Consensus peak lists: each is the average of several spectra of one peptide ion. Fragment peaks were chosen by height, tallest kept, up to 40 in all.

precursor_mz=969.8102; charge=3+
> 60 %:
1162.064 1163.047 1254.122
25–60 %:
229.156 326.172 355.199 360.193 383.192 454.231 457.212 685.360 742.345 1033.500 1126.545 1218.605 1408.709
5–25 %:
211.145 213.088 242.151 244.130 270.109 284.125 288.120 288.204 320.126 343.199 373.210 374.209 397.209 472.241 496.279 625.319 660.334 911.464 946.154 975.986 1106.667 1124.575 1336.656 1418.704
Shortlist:
* ETGIAIAWDESLREPDFAFVAEEGVR	90%
Modified residues: none
Share of listed intensity explained: 48%
Cleavages seen: 11 of 25
Protein's organism: Escherichia coli
Stretches of unproven order: E1-G3, S11-E14, P15-D16, F17-V20, A21-R26
Marked peaks:
660.334  y6
1124.575  y10
1336.656  y12
911.464  y16++
975.986  y17++
1033.500  y18++
1126.545  y19++
1162.064  y20++
1218.605  y21++
1254.122  y22++
288.120  b3
472.241  b5
213.088  b2-H2O
270.109  b3-H2O
383.192  b4-H2O
454.231  b5-H2O
242.151  internal GIA
343.199  internal TGIA

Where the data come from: The sample originates from Escherichia coli. The peptide ions were fragmented by HCD.